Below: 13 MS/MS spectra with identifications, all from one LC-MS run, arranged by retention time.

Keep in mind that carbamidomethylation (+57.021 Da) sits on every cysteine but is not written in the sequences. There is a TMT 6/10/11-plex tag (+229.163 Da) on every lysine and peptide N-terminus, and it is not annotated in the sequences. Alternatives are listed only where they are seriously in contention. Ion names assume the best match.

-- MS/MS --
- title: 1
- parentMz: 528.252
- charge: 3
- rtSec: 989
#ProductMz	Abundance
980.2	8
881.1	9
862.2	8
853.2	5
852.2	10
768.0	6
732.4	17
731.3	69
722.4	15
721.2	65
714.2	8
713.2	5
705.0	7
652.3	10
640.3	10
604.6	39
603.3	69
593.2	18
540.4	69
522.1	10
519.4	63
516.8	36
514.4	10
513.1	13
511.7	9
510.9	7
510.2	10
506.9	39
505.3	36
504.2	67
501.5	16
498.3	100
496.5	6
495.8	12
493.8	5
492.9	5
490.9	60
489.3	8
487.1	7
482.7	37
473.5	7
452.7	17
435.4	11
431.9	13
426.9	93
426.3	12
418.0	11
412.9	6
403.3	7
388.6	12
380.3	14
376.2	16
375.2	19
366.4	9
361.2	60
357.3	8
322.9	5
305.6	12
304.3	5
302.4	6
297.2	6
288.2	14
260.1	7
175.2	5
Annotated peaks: 175.2 is y1 +R, 304.3 is y2 +E, 375.2 is y3 +A, 504.2 is y4 +E, 603.3 is y5 +V, 731.3 is y6 +Q, 366.4 is y6 2+, 862.2 is y7 +M, 431.9 is y7 2+, 495.8 is y8 2+ +Q, 593.2 is b3 +ESM[+15.9949], 721.2 is b4 +Q, 852.2 is b5 +M, 426.9 is b5 2+, 490.9 is b6 2+ +Q, 540.4 is b7 2+ +V, 604.6 is b8 2+ +E, 640.3 is b9 2+ +A, 705.0 is b10 2+ +E, 722.4 is b4 isotope, 732.4 is y6 isotope, 853.2 is b5 isotope
ID: ESM[+15.9949]QMQVEAER
Assignment confidence: 99%
Taxon: Homo sapiens; Precursor neutral mass: 1581.734 Da

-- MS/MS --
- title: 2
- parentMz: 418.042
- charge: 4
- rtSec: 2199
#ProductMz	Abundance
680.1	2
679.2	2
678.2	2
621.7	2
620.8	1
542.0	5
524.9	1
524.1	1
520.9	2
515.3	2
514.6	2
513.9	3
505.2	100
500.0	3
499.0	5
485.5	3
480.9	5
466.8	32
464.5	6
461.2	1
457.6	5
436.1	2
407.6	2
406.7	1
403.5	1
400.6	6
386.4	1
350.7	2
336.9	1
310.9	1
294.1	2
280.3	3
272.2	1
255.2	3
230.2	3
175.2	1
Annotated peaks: 485.5 is y6 2+, 542.0 is y7 2+ +I, 350.7 is b2 2+ +KI, 464.5 is b4 2+ +VQ, 520.9 is b5 2+ +L, 466.8 is b6 3+ +K, 255.2 is y2-NH3
ID: KIVQLKPR
Assignment confidence: 99%
Taxon: Homo sapiens; Precursor neutral mass: 1668.139 Da

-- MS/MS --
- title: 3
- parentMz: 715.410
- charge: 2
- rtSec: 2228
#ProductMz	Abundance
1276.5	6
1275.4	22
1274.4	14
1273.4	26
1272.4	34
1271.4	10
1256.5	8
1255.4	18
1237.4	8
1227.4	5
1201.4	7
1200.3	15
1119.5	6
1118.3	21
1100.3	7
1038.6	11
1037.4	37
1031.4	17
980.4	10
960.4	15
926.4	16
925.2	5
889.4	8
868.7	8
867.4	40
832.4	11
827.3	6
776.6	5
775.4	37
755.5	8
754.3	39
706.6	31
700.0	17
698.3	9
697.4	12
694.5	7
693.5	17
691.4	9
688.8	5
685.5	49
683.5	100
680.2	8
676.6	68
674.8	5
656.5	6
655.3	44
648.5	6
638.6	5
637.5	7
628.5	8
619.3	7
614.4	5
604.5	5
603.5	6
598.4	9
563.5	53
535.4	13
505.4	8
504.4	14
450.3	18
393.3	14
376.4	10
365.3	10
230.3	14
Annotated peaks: 598.4 is y6, 655.3 is y7 +G, 754.3 is y8 +V, 867.4 is y9 +L, 980.4 is y10 +L, 1037.4 is y11 +G, 393.3 is b1 +Y, 450.3 is b2 +G, 563.5 is b3 +L, 676.6 is b4 +L, 775.4 is b5 +V, 832.4 is b6 +G, 889.4 is b7 +G, 960.4 is b8 +A, 1031.4 is b9 +A, 1118.3 is b10 +S, 1255.4 is b11 +H, 628.5 is b11 2+, 365.3 is a1, 535.4 is a3, 648.5 is a4, 706.6 is prec-H2O 2+, 656.5 is y7 isotope, 755.5 is y8 isotope, 776.6 is b5 isotope, 1119.5 is b10 isotope, 1256.5 is b11 isotope
ID: YGLLVGGAASHR
Assignment confidence: 99%
Taxon: Homo sapiens; Precursor neutral mass: 1428.805 Da

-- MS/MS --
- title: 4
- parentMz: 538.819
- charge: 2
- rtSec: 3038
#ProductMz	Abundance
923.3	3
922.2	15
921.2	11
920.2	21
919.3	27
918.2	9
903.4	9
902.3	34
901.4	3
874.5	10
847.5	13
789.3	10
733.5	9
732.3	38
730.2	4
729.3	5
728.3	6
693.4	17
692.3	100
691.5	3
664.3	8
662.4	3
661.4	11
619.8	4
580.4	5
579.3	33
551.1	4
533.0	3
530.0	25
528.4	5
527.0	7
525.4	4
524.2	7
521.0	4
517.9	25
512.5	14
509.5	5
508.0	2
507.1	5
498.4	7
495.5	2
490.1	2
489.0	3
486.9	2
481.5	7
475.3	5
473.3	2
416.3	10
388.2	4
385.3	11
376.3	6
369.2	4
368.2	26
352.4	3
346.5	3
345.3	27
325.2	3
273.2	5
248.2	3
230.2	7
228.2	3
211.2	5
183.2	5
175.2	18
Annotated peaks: 175.2 is y1 +R, 385.3 is y3 +PL, 498.4 is y4 +L, 661.4 is y5 +Y, 732.3 is y6 +A, 345.3 is b1 +D, 416.3 is b2 +A, 579.3 is b3 +Y, 692.3 is b4 +L, 789.3 is b5 +P, 902.3 is b6 +L, 368.2 is y3-NH3, 388.2 is a2, 874.5 is a6, 530.0 is prec-H2O 2+, 369.2 is y3-NH3 isotope, 580.4 is b3 isotope, 662.4 is y5 isotope, 693.4 is b4 isotope, 903.4 is b6 isotope
ID: DAYLPLR
Assignment confidence: 99%
Taxon: Homo sapiens; Precursor neutral mass: 1075.623 Da

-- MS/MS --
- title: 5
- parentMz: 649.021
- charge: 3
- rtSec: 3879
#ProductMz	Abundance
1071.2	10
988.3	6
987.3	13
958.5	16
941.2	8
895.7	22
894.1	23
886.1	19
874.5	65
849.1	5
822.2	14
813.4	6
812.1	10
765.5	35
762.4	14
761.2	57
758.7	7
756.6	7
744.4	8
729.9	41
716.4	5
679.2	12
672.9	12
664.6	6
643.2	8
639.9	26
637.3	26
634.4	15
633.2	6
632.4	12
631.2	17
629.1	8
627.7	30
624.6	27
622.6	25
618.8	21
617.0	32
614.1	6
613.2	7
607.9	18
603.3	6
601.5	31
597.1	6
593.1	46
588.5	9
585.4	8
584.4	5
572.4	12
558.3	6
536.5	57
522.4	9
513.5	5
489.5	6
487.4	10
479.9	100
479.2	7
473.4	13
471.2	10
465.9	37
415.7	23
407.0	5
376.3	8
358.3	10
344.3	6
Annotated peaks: 487.4 is y4, 601.5 is y5 +N, 761.2 is y6 +C, 874.5 is y7 +I, 958.5 is b6, 479.9 is b6 2+, 536.5 is b7 2+ +I, 593.1 is b8 2+ +I, 672.9 is b9 2+ +C, 729.9 is b10 2+ +N, 765.5 is b11 2+ +A, 822.2 is b12 2+ +L, 886.1 is b13 2+ +Q, 744.4 is y6-NH3, 756.6 is b11-H2O 2+, 358.3 is a1 or b4 2+, 643.2 is prec-H2O 3+, 762.4 is y6 isotope
ID: RLSENEIICNALQR
Assignment confidence: 99%
Taxon: Homo sapiens; Precursor neutral mass: 1944.041 Da

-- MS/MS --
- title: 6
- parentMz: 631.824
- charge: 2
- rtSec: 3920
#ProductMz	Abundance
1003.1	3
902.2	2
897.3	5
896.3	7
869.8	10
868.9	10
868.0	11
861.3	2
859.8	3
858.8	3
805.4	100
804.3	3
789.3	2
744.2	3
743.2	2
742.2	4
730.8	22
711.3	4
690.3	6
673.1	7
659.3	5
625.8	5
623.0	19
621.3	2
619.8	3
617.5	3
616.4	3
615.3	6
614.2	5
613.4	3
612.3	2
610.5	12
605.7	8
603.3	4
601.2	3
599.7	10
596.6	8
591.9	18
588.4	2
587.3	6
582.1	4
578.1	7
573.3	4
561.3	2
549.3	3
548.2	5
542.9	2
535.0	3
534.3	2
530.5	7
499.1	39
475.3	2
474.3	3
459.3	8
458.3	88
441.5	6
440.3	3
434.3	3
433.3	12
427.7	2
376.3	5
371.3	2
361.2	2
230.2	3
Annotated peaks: 458.3 is y3 +PWR, 573.3 is y4 +D, 789.3 is y6 +SE, 474.3 is b2 +ML, 561.3 is b3 +S, 690.3 is b4 +E, 805.4 is b5 +D, 623.0 is prec-H2O 2+, 459.3 is y3 isotope
ID: MLSEDPWR
Assignment confidence: 99%
Taxon: Homo sapiens; Precursor neutral mass: 1261.633 Da

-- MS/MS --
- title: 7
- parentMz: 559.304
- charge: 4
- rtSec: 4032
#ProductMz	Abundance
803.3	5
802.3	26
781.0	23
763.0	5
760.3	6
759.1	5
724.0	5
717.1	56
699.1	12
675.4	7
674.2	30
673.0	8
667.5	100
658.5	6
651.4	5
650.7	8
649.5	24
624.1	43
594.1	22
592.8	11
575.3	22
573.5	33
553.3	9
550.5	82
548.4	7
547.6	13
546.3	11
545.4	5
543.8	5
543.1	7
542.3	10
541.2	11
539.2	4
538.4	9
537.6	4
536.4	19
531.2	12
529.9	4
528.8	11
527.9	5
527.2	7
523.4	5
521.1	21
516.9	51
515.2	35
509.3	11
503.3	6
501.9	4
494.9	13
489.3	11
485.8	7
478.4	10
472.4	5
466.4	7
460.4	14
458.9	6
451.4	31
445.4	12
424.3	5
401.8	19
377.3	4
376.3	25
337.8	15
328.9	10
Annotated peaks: 460.4 is y7 2+, 516.9 is y8 2+ +L, 573.5 is y9 2+ +L, 624.1 is y10 2+ +T, 667.5 is y11 2+ +S, 445.4 is y11 3+, 717.1 is y12 2+ +V, 478.4 is y12 3+, 781.0 is y13 2+ +Q, 521.1 is y13 3+, 575.3 is b3 +EDT, 674.2 is b4 +V, 802.3 is b5 +Q, 536.4 is b8-H2O 2+, 592.8 is b9-H2O 2+, 675.4 is b4 isotope, 803.3 is b5 isotope
ID: EDTVQVSTLLRPPHCPR
Assignment confidence: 99%
Taxon: Homo sapiens; Precursor neutral mass: 2233.187 Da

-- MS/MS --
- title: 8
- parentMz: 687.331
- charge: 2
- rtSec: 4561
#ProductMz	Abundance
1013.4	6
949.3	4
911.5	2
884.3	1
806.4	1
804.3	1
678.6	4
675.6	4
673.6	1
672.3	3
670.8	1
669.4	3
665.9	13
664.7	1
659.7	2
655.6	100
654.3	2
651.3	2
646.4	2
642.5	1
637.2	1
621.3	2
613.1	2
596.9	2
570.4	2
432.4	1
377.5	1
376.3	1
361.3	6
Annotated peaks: 361.3 is y2 +WR, 1013.4 is b6, 678.6 is prec-H2O 2+
ID: M[+15.9949]CSFLEWR
Assignment confidence: 90%
Precursor neutral mass: 1372.647 Da

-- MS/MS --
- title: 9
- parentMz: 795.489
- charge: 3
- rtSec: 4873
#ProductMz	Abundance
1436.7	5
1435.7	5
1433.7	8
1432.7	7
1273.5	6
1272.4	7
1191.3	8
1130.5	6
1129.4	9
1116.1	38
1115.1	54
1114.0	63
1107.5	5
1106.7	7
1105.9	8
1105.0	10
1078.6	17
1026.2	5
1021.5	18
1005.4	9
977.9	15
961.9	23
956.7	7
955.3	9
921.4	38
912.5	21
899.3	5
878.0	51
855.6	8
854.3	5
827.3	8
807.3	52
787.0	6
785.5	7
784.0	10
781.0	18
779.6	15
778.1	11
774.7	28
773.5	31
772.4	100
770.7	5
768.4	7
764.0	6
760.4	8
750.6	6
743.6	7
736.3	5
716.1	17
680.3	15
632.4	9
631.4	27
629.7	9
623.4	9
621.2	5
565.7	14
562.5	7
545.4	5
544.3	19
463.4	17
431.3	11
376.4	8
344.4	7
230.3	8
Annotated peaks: 376.4 is y1 +K, 463.4 is y2 +S, 562.5 is y3 +V, 772.4 is y5 +PL, 565.7 is y6 2+ +K, 629.7 is y7 2+ +Q, 680.3 is y8 2+ +T, 779.6 is y10 2+ +QA, 878.0 is y12 2+ +PV, 921.4 is y13 2+ +S, 977.9 is y14 2+ +L, 1021.5 is y15 2+ +S, 344.4 is b1 +N, 431.3 is b2 +S, 544.3 is b3 +L, 631.4 is b4 +S, 827.3 is b6 +PV, 955.3 is b7 +Q, 807.3 is b11 2+, 855.6 is b12 2+ +P, 961.9 is b14 2+ +LV, 1005.4 is b15 2+ +S, 770.7 is y10-H2O 2+, 632.4 is b4 isotope, 773.5 is y5 isotope
ID: NSLSPVQATQKPLVSK
Assignment confidence: 99%
Taxon: Homo sapiens; Precursor neutral mass: 2383.445 Da

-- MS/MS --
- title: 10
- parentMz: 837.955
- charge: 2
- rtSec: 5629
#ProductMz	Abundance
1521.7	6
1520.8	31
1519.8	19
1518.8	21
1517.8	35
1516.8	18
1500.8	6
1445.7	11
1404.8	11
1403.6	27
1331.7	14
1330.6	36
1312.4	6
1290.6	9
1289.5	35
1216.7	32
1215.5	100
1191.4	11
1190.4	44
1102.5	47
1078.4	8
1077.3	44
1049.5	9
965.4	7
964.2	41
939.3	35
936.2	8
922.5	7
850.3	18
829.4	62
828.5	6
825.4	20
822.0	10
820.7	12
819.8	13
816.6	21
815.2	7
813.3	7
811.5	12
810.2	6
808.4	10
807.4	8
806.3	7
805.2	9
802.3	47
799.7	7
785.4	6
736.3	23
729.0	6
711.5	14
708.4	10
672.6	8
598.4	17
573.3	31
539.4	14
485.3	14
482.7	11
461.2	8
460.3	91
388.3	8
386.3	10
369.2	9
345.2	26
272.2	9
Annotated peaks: 272.2 is y2 +PR, 386.3 is y3 +N, 485.3 is y4 +V, 598.4 is y5 +I, 711.5 is y6 +L, 825.4 is y7 +N, 939.3 is y8 +N, 1102.5 is y9 +Y, 1215.5 is y10 +L, 1330.6 is y11 +D, 345.2 is b1 +D, 460.3 is b2 +D, 573.3 is b3 +L, 736.3 is b4 +Y, 850.3 is b5 +N, 964.2 is b6 +N, 1077.3 is b7 +L, 1190.4 is b8 +I, 1289.5 is b9 +V, 1403.6 is b10 +N, 1500.8 is b11 +P, 807.4 is y7-H2O, 808.4 is y7-NH3, 922.5 is y8-NH3, 1312.4 is y11-H2O, 708.4 is a4, 1049.5 is a7, 461.2 is b2 isotope, 965.4 is b6 isotope, 1078.4 is b7 isotope, 1191.4 is b8 isotope, 1290.6 is b9 isotope, 1331.7 is y11 isotope, 1404.8 is b10 isotope
ID: DDLYNNLIVNPR
Assignment confidence: 99%
Taxon: Homo sapiens; Precursor neutral mass: 1673.895 Da

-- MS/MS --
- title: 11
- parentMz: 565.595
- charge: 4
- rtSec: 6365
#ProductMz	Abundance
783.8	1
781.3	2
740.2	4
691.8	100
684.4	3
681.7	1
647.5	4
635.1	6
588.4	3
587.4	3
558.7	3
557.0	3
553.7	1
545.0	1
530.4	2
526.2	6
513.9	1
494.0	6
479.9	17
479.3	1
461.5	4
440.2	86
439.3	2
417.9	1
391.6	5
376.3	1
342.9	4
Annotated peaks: 587.4 is y4, 684.4 is y5 +P, 342.9 is y5 2+, 440.2 is y7 2+ +PP, 635.1 is b11 2+, 691.8 is b12 2+ +L, 740.2 is b13 2+ +P
ID: VRPASTGGLSLLPPPPGGK
Assignment confidence: 90%
Taxon: Homo sapiens; Precursor neutral mass: 2258.351 Da

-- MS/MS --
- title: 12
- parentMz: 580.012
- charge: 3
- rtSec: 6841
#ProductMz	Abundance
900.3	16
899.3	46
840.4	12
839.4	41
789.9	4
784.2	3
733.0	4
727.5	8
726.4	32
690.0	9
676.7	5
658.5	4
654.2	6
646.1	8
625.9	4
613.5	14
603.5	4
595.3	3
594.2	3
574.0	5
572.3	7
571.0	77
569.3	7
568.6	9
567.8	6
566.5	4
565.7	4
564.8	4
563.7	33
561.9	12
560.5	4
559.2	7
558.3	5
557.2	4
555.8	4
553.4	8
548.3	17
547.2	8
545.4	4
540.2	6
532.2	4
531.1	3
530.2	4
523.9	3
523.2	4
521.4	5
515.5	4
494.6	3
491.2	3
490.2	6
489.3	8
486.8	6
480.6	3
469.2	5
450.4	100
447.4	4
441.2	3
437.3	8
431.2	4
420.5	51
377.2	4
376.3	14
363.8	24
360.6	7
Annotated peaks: 431.2 is y4, 899.3 is y10, 450.4 is y10 2+, 563.7 is y12 2+ +II, 613.5 is b4, 839.4 is b6 +II, 420.5 is b6 2+, 690.0 is b13 2+, 726.4 is b5 or y15 2+, 840.4 is b6 isotope, 900.3 is y10 isotope
ID: GVINIIPGSGGIAGQR
Assignment confidence: 90%
Taxon: Homo sapiens; Precursor neutral mass: 1737.014 Da

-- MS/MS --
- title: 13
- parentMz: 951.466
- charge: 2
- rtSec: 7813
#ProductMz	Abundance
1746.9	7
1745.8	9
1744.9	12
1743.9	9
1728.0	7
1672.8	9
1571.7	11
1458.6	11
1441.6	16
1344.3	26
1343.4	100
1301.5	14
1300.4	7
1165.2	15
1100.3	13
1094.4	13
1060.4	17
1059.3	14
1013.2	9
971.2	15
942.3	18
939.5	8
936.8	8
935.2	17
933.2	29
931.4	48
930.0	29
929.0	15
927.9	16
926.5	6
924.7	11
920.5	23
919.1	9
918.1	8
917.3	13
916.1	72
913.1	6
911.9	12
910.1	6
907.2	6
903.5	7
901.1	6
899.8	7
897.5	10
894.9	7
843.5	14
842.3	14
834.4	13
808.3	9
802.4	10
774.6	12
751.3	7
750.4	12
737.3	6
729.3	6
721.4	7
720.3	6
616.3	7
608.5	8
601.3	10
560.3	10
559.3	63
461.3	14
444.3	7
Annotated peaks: 461.3 is y5, 737.3 is y7 +FE, 808.3 is y8 +A, 971.2 is y9 +Y, 1100.3 is y10 +E, 1343.4 is y12 +GW, 1458.6 is y13 +D, 1571.7 is y14 +L, 444.3 is b2 +TL, 559.3 is b3 +D, 616.3 is b4 +G, 802.4 is b5 +W, 931.4 is b6 +E, 1094.4 is b7 +Y, 1165.2 is b8 +A, 1441.6 is b10 +FE, 720.3 is y7-NH3, 903.5 is a6, 942.3 is prec-H2O 2+, 560.3 is b3 isotope, 1344.3 is y12 isotope
ID: TLDGWEYAFEGTAGR
Assignment confidence: 99%
Taxon: Homo sapiens; Precursor neutral mass: 1900.917 Da

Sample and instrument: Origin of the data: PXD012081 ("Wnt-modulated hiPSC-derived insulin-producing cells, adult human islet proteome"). The sample is from Homo sapiens. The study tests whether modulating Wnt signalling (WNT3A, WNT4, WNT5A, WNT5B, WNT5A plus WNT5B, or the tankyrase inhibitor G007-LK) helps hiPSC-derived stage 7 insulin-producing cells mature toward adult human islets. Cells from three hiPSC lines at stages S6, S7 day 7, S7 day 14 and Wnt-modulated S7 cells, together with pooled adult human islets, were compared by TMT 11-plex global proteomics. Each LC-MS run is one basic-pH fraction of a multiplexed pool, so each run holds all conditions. Conditions of this sample: run type: fraction series; material: hiPSC-derived pancreatic endocrine cells and adult pancreatic islets (mixed in TMT pool); extract: basic pH reversed-phase peptide fraction. The sample was digested using trypsin. Acquisition details: instrument Orbitrap Fusion, fragmentation CID. Low-resolution MS/MS; allow 0.5 m/z on fragment masses.